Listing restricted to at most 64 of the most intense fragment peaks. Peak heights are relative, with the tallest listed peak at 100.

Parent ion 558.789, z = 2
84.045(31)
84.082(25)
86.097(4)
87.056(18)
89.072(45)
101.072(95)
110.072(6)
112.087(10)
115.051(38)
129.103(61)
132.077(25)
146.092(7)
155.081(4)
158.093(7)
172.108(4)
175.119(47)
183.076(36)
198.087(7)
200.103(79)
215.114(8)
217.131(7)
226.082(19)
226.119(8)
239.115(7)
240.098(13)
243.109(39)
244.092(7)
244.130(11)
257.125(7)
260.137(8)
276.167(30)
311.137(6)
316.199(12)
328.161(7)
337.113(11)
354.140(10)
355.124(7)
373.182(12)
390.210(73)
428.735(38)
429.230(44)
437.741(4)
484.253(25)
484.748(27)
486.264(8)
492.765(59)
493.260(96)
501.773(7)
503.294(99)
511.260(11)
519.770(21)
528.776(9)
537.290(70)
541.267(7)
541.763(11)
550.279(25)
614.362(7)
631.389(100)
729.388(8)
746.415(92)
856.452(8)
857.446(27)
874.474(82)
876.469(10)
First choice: [Carbamyl]-AQQDKLNTR
How sure: 99%
Modified residues: carbamylation on the N-terminus
Monoisotopic mass: 1115.5683 Da
Protein's organism: Homo sapiens
Neutral mass: 1115.563 Da
Identified fragments:
84.045(31) (Q-NH3 immonium)
84.082(25) (K-NH3 immonium)
86.097(4) (L/I immonium)
87.056(18) (a1)
89.072(45) (unassigned)
101.072(95) (Q immonium)
110.072(6) (unassigned)
112.087(10) (R-NH3 immonium)
115.051(38) (b1)
129.103(61) (unassigned)
132.077(25) (unassigned)
146.092(7) (unassigned)
155.081(4) (unassigned)
158.093(7) (y1-NH3)
172.108(4) (unassigned)
175.119(47) (y1)
183.076(36) (unassigned)
198.087(7) (unassigned)
200.103(79) (unassigned)
215.114(8) (a2)
217.131(7) (unassigned)
226.082(19) (b2-NH3)
226.119(8) (unassigned)
239.115(7) (unassigned)
240.098(13) (unassigned)
243.109(39) (b2)
244.092(7) (internal QD)
244.130(11) (internal DK)
257.125(7) (internal QQ)
260.137(8) (unassigned)
276.167(30) (y2)
311.137(6) (unassigned)
316.199(12) (y5++)
328.161(7) (unassigned)
337.113(11) (unassigned)
354.140(10) (b3-NH3)
355.124(7) (unassigned)
373.182(12) (y3-NH3)
390.210(73) (y3)
428.735(38) (y7-H2O++)
429.230(44) (y7-NH3++)
437.741(4) (y7++)
484.253(25) (unassigned)
484.748(27) (unassigned)
486.264(8) (y4-NH3)
492.765(59) (y8-H2O++)
493.260(96) (y8-NH3++)
501.773(7) (y8++)
503.294(99) (y4)
511.260(11) (unassigned)
519.770(21) (unassigned)
528.776(9) (unassigned)
537.290(70) (unassigned)
541.267(7) (unassigned)
541.763(11) (unassigned)
550.279(25) (prec-NH3++)
614.362(7) (y5-NH3)
631.389(100) (y5)
729.388(8) (y6-NH3)
746.415(92) (y6)
856.452(8) (unassigned)
857.446(27) (y7-NH3)
874.474(82) (y7)
876.469(10) (unassigned)

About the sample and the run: Taxon: Homo sapiens. Proteins were proteolysed with trypsin. These are HCD spectra.